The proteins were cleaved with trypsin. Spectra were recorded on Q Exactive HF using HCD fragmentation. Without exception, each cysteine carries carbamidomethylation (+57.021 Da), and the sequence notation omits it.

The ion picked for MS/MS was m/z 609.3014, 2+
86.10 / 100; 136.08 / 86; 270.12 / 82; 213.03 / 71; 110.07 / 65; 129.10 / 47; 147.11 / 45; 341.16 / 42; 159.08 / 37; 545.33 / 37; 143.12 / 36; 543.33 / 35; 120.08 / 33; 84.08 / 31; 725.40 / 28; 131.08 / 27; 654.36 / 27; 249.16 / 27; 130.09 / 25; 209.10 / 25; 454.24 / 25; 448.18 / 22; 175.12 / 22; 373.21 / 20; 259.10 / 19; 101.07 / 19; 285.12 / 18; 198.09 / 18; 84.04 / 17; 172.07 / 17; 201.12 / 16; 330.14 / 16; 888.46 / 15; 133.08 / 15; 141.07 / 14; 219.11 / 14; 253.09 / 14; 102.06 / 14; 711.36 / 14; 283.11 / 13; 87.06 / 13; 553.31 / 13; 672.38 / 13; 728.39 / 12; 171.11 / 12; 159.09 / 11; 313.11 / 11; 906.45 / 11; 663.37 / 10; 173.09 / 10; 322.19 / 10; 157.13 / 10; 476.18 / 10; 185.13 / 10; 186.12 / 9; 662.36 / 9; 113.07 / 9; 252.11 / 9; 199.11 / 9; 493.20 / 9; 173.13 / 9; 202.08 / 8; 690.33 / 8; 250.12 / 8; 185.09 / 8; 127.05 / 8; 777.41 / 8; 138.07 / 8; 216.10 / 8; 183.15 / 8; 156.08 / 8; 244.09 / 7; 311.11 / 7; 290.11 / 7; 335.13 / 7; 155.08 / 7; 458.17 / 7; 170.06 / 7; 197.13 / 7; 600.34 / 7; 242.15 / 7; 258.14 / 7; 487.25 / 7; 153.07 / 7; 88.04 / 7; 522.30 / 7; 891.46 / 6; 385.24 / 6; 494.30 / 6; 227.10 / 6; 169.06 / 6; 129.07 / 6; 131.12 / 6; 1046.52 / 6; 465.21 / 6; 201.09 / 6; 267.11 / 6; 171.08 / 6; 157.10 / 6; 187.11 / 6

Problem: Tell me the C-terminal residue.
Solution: Residue: asparagine (N).

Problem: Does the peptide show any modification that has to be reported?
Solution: Negative.

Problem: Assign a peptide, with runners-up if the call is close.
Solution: ASGNYATVIAHN
Conf.: 99%

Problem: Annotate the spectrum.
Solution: 86.10 -> L/I immonium, 87.06 -> N immonium, 110.07 -> H immonium, 131.08 -> a2, 136.08 -> Y immonium, 141.07 -> b2-H2O, 159.08 -> b2, 198.09 -> b3-H2O, 216.10 -> b3, 252.11 -> y2-H2O, 253.09 -> y2-NH3, 259.10 -> int(SGN), 270.12 -> y2, 313.11 -> b4-NH3, 322.19 -> int(IAH), 330.14 -> b4, 335.13 -> int(GNY), 341.16 -> y3, 385.24 -> int(ATVI), 454.24 -> y4, 476.18 -> b5-NH3, 493.20 -> b5, 553.31 -> y5, 654.36 -> y6, 725.40 -> y7, 888.46 -> y8

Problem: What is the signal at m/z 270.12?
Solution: The identity of the m/z 270.12 peak is y2: the last 2 residues (HN), charge 1+.

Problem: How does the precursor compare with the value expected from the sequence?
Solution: theoretical_mz=609.2991; error=+3.8 ppm.